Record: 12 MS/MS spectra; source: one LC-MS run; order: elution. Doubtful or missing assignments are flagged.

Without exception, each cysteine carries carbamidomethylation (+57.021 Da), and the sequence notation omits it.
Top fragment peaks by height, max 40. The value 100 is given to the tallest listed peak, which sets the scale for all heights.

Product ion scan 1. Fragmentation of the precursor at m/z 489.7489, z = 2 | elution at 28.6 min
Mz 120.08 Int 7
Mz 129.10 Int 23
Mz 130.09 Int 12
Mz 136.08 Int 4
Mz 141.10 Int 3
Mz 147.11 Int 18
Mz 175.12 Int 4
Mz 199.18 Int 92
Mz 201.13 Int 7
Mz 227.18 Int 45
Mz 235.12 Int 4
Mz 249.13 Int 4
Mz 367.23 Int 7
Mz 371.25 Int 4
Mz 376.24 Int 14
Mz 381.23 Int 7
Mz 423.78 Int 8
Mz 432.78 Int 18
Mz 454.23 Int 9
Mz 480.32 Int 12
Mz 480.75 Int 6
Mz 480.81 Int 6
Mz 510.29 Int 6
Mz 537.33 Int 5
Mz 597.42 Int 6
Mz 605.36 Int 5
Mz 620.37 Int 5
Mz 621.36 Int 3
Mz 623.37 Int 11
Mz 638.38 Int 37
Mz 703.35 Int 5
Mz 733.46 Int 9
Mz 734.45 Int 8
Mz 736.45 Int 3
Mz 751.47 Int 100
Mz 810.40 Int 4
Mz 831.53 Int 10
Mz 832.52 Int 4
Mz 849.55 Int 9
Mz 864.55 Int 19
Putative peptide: APNAM(ox)MTVK (confidence 0.55); alternatively APNAMM(ox)TVK (confidence 0.30)
These differ only in where the modification sits.
Ions assigned for the leading candidate: y1-NH3 = 130.09, a2 = 141.10, y1 = 147.11, y8^2 = 454.23

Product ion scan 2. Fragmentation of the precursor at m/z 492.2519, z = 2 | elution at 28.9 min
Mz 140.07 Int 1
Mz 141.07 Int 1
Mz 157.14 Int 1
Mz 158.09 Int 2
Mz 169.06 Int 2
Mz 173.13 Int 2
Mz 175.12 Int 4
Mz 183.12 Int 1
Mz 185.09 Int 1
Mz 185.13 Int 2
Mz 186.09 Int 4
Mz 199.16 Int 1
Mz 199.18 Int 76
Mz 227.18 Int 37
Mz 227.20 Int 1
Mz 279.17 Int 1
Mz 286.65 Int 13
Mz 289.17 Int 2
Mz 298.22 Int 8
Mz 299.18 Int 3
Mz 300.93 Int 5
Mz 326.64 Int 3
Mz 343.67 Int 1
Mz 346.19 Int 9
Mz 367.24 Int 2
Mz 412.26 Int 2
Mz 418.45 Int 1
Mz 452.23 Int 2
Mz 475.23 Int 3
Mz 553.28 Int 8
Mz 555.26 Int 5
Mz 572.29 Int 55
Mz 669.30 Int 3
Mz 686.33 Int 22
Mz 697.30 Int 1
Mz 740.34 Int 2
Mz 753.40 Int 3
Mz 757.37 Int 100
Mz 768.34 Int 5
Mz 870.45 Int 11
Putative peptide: ETSITYNR (confidence 0.90)
Intensity explained: 5%
Backbone bonds with an ion: 5 of 7
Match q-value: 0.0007
Ions assigned: y1-NH3 = 158.09, y1 = 175.12, y2 = 289.17, y3 = 452.23, y4 = 553.28, y6 = 753.40
Likely interfering peptide: IIANPEGNR [z=2] - b2 = 227.18, b3 = 298.22, y3 = 346.19, b4 = 412.26, y4 = 475.23, y5 = 572.29, y6 = 686.33, y7 = 757.37, y8 = 870.45

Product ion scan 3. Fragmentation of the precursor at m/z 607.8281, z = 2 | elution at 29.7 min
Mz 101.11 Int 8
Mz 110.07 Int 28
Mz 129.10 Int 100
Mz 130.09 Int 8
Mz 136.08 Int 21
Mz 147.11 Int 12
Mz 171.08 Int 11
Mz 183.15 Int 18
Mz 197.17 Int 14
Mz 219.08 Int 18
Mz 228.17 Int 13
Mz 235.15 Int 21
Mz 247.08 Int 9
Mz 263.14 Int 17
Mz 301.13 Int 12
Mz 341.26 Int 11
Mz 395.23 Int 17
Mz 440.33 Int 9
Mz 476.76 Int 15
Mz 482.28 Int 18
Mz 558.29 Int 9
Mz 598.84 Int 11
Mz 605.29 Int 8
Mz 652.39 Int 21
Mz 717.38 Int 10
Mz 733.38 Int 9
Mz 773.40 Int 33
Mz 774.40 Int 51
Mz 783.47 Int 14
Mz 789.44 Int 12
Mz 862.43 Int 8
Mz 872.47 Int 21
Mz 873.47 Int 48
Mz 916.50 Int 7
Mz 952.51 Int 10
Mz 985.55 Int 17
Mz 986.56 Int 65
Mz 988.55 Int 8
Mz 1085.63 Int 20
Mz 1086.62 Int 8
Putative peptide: VYYHGLPTHK (confidence 0.99)
Intensity explained: 42%
Backbone bonds with an ion: 6 of 9
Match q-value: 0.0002
Ions assigned: K immonium = 101.11, H immonium = 110.07, y1-H2O = 129.10, y1-NH3 = 130.09, Y immonium = 136.08, y1 = 147.11, a2 = 235.15, b2 = 263.14, y7^2 = 395.23, y8^2 = 476.76, y4 = 482.28, y9^2 = 558.29, y6 = 652.39, b6 = 733.38, y7 = 789.44, y8 = 952.51

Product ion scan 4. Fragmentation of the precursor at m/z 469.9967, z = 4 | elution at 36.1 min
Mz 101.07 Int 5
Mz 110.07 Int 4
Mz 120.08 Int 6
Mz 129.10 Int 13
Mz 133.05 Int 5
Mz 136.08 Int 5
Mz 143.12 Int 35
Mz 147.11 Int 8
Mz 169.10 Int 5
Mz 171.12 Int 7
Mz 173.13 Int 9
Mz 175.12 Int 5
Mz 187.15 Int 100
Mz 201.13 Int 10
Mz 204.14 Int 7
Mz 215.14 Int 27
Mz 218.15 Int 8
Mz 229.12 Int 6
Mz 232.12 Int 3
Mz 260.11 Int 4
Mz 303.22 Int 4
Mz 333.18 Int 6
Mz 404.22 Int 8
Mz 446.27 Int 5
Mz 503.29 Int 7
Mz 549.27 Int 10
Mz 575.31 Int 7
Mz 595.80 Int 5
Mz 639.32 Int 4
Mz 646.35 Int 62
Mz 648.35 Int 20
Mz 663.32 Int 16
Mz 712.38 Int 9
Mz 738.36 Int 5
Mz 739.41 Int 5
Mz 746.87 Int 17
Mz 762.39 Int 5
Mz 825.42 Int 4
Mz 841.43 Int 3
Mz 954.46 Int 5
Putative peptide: GITINTSHVEYETEKR (confidence 0.99)
Intensity explained: 21%
Backbone bonds with an ion: 8 of 15
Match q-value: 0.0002
Ions assigned: H immonium = 110.07, Y immonium = 136.08, a2 = 143.12, b2 = 171.12, y1 = 175.12, y2 = 303.22, y9^2 = 595.80, y10^2 = 639.32, y12-NH3^2 = 738.36, y12^2 = 746.87, y6 = 825.42, y7 = 954.46

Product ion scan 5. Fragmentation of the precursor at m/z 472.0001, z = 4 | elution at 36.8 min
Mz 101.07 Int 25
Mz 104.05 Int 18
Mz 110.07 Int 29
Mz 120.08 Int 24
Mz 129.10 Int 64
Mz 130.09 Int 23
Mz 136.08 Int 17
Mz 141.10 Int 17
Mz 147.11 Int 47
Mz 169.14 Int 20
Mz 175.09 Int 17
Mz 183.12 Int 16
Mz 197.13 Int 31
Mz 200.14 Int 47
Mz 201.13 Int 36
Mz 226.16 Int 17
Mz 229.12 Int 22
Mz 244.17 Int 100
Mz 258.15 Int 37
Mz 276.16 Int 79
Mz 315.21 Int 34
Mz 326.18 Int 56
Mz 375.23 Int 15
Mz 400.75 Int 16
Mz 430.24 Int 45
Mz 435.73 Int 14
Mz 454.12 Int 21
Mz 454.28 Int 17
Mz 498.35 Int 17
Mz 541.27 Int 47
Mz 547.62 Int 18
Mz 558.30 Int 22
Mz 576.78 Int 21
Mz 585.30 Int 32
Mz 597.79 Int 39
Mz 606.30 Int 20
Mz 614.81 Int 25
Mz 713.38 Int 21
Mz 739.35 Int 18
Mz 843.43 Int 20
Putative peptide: NIQIHGIHEADVQDAPK (confidence 0.90)
Intensity explained: 47%
Backbone bonds with an ion: 7 of 16
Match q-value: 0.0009
Ions assigned: Q immonium = 101.07, H immonium = 110.07, y1-H2O = 129.10, y1-NH3 = 130.09, y1 = 147.11, a2 = 200.14, y2-H2O = 226.16, y2 = 244.17, y3 = 315.21, y4 = 430.24, y5-NH3 = 541.27, y5 = 558.30, b11-NH3^2 = 606.30, b11^2 = 614.81, y8 = 843.43

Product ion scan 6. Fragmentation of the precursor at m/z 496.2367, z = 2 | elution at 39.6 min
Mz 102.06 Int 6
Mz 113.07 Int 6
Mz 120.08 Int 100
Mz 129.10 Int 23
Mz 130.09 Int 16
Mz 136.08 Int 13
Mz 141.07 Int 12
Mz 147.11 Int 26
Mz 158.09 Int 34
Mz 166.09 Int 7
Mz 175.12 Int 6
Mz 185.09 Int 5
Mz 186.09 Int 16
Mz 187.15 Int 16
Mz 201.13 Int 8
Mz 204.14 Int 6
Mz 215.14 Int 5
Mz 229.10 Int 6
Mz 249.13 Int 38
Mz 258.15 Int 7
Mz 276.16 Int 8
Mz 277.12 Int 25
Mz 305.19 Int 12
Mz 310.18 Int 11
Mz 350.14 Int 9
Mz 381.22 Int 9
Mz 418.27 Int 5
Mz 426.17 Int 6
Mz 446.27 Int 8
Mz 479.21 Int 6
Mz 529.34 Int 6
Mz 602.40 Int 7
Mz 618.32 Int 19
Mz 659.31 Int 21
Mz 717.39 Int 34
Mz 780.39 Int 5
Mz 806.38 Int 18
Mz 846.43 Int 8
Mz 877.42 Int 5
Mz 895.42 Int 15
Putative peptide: NAFYDAYK (confidence 0.99)
Intensity explained: 52%
Backbone bonds with an ion: 6 of 7
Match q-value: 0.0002
Ions assigned: F immonium = 120.08, y1-H2O = 129.10, y1-NH3 = 130.09, Y immonium = 136.08, y1 = 147.11, a2 = 158.09, b2 = 186.09, y2 = 310.18, int YDA = 350.14, y3 = 381.22, int FYD = 426.17, y5 = 659.31, y6 = 806.38, y7 = 877.42

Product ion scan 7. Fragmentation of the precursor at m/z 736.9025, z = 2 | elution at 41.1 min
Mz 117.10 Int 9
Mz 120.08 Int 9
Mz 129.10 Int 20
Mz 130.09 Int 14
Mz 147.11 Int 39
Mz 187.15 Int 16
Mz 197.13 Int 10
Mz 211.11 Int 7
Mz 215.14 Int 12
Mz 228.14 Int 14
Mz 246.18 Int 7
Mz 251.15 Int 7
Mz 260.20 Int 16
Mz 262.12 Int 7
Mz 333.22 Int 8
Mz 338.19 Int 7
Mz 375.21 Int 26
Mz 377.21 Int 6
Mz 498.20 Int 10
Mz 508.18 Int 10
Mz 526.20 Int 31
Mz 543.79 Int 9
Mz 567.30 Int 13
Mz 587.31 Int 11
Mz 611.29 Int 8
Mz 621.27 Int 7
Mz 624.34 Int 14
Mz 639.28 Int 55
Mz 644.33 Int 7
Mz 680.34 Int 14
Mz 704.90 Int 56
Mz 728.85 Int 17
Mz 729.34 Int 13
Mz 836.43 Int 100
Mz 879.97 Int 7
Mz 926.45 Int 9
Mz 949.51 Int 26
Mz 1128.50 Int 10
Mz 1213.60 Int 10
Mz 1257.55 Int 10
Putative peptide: AAEM(ox)LGRPLEELK (confidence 0.60); alternatively other (confidence 0.40)
Ions assigned: y1-NH3 = 130.09, y1 = 147.11, y2 = 260.20, b11 = 1213.60

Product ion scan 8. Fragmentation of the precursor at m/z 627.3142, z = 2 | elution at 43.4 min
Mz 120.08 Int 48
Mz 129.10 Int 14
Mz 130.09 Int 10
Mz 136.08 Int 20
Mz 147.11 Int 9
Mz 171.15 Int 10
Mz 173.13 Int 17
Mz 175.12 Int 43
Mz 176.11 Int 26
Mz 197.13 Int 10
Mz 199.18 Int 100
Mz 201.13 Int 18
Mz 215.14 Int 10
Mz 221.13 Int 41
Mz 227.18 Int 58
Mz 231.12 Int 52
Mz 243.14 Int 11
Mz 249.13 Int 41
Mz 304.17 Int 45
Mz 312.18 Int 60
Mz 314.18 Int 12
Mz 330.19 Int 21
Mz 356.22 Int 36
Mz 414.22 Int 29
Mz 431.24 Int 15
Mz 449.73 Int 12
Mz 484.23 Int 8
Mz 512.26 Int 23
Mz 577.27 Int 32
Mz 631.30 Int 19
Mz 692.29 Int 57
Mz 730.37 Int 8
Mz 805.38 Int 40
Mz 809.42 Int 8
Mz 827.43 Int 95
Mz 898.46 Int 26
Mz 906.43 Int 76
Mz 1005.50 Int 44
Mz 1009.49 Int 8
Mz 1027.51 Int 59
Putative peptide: FTVTIDSADER (confidence 0.99)
Intensity explained: 48%
Backbone bonds with an ion: 7 of 10
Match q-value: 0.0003
Ions assigned: F immonium = 120.08, int TV-CO = 173.13, y1 = 175.12, int TI-H2O = 197.13, int TV = 201.13, int TI = 215.14, a2 = 221.13, b2-H2O = 231.12, b2 = 249.13, y2 = 304.17, b3-H2O = 330.19, b4-H2O = 431.24, y5 = 577.27, y6 = 692.29, y7 = 805.38, y8 = 906.43, y9 = 1005.50

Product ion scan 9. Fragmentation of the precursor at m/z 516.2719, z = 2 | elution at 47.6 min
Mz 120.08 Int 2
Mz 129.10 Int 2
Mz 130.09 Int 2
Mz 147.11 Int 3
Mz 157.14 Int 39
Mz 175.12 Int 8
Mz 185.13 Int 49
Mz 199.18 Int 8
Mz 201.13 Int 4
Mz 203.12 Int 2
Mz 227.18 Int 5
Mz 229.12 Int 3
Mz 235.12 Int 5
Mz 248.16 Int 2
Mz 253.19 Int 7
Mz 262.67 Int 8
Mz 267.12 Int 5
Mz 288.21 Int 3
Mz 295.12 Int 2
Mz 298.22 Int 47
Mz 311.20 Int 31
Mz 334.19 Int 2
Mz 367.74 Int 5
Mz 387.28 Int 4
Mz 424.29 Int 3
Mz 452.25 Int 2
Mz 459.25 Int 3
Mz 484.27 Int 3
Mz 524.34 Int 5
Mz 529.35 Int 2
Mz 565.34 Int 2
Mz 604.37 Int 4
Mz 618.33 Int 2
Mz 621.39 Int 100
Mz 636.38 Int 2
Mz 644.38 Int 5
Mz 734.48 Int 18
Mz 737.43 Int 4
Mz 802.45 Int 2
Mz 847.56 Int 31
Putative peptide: M(ox)FTALGFTK (confidence 0.90)
Intensity explained: 7%
Backbone bonds with an ion: 6 of 8
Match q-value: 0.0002
Ions assigned: F immonium = 120.08, y1-H2O = 129.10, y1-NH3 = 130.09, y1 = 147.11, y2 = 248.16, a2 = 267.12, b2 = 295.12, y4 = 452.25, prec-CH4SO^2 = 484.27, y5 = 565.34, y6 = 636.38, y7 = 737.43

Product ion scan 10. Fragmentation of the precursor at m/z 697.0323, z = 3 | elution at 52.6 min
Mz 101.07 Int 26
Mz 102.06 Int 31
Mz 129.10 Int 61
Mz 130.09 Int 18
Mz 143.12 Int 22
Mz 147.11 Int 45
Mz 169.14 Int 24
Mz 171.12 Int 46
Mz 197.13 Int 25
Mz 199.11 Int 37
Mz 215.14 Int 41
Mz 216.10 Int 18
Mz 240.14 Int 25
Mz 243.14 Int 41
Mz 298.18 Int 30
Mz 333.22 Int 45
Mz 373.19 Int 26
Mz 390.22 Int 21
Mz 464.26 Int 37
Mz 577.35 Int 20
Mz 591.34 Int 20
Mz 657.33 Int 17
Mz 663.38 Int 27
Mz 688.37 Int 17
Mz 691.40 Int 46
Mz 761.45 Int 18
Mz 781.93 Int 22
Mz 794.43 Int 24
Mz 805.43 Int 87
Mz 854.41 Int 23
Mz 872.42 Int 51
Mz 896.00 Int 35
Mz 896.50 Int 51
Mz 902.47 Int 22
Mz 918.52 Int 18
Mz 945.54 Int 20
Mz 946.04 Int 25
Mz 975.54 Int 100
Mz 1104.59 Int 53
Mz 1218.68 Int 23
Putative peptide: EKGLNDSQLEGLNNLMSVK (confidence 0.99)
Intensity explained: 65%
Backbone bonds with an ion: 11 of 18
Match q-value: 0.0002
Ions assigned: Q immonium = 101.07, a1 = 102.06, y1-H2O = 129.10, y1-NH3 = 130.09, int GL-CO = 143.12, y1 = 147.11, int GL = 171.12, int LE-CO = 215.14, int SQ = 216.10, b2-H2O = 240.14, int LE = 243.14, y3 = 333.22, y4 = 464.26, y5 = 577.35, b6 = 657.33, y6 = 691.40, y7 = 805.43, b8-H2O = 854.41, b8 = 872.42, y8 = 918.52, y9 = 975.54, y10 = 1104.59

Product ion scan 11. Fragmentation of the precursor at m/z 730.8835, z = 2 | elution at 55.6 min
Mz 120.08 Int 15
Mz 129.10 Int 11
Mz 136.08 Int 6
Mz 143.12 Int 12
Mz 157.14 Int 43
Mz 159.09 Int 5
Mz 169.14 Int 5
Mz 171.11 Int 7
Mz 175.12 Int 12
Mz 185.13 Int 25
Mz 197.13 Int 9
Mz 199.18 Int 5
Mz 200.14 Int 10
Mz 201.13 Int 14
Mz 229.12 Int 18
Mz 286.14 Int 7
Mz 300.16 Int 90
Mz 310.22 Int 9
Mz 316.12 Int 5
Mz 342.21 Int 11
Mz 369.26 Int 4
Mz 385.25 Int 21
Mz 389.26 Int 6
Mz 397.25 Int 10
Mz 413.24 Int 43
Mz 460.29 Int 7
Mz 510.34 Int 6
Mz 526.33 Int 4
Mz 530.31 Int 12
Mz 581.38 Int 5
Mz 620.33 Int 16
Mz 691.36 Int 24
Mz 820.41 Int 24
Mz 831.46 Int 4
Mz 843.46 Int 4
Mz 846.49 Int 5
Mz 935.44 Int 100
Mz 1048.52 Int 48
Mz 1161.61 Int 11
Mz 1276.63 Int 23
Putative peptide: AIDLIDEACATIR (confidence 0.99)
Intensity explained: 78%
Backbone bonds with an ion: 10 of 12
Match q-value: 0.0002
Ions assigned: a2 = 157.14, y1 = 175.12, b2 = 185.13, int ID-CO = 201.13, int ID = 229.12, b3 = 300.16, int DEA = 316.12, int IDL = 342.21, a4 = 385.25, y3 = 389.26, b4 = 413.24, y4 = 460.29, b5 = 526.33, y5 = 620.33, y6 = 691.36, y7 = 820.41, y8 = 935.44, y9 = 1048.52, y10 = 1161.61, y11 = 1276.63

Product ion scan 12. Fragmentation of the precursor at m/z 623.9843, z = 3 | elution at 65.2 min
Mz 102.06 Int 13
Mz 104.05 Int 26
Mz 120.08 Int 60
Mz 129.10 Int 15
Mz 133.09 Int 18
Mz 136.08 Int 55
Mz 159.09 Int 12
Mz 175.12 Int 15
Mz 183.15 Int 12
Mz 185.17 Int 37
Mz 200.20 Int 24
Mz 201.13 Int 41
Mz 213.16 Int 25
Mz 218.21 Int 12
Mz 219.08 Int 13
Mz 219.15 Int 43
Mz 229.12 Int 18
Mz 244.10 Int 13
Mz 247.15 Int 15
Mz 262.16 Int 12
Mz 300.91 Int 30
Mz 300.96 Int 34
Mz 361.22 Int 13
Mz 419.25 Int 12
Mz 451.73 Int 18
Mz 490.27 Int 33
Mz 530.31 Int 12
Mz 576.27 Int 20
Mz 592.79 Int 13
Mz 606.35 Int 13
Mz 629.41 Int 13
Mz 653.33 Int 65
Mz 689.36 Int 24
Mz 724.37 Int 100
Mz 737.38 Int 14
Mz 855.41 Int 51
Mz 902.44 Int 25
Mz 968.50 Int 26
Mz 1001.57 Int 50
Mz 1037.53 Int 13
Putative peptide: EVVNEIAM(ox)LMAYEVSR (confidence 0.99)
Intensity explained: 49%
Backbone bonds with an ion: 9 of 15
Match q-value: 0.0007
Ions assigned: a1 = 102.06, M immonium = 104.05, Y immonium = 136.08, y1 = 175.12, a2 = 201.13, int AM(ox) = 219.08, b2 = 229.12, int NE = 244.10, y2 = 262.16, y3 = 361.22, y4 = 490.27, y5 = 653.33, y6 = 724.37, y7 = 855.41, b8 = 902.44, y8 = 968.50

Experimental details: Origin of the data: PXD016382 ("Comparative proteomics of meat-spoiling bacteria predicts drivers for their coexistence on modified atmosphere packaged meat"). The sample: material: bacterial cells; medium: meat simulation medium; time: exponential growth phase. Digestion of the proteins employed trypsin. Instrument: Q Exactive HF-X, HCD.